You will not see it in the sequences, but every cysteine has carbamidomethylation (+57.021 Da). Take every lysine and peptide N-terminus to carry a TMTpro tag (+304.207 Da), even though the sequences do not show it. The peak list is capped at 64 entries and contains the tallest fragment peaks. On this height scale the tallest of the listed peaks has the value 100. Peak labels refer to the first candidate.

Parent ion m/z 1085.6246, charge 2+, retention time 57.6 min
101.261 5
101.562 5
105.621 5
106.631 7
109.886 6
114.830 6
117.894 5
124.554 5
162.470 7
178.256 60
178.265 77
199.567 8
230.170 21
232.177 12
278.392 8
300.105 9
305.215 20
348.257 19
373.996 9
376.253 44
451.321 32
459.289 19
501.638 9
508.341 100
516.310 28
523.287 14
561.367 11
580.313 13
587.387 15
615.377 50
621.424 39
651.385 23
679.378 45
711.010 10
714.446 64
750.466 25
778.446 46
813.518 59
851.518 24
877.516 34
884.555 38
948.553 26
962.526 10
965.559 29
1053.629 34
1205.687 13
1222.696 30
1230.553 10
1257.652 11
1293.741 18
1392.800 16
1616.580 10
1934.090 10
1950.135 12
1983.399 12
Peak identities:
451.321 y1
508.341 y2
621.424 y3
750.466 y4
851.518 y5
965.559 y6
1222.696 y9
1293.741 y10
1392.800 y11
376.253 b1
523.287 b2
580.313 b3
679.378 b4
778.446 b5
877.516 b6
948.553 b7
1205.687 b10
459.289 b2-CH4SO
516.310 b3-CH4SO
615.377 b4-CH4SO
714.446 b5-CH4SO
813.518 b6-CH4SO
884.555 b7-CH4SO
348.257 a1
651.385 a4
1053.629 p-CH4SO++
305.215 tag ion
Top hit: AM[+15.9949]GVVVATGVNTEIGK, very high
Mods: oxidation on M2
Chemical formula: C82[13C]14H166N20[15N]4O29S
Monoisotopic mass: 2169.2324 Da
Error: +1.0 ppm
Backbone bonds with an ion: 13 of 15
Organism: Mus musculus
Neutral mass: 2169.235 Da

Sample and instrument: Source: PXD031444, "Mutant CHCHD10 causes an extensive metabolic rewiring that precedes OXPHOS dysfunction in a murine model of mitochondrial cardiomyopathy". The analysed material came from Mus musculus. Experimental condition: material: heart. The peptides come from proteins digested with trypsin. The measurements used Orbitrap Fusion Lumos as the mass spectrometer and HCD for fragmentation.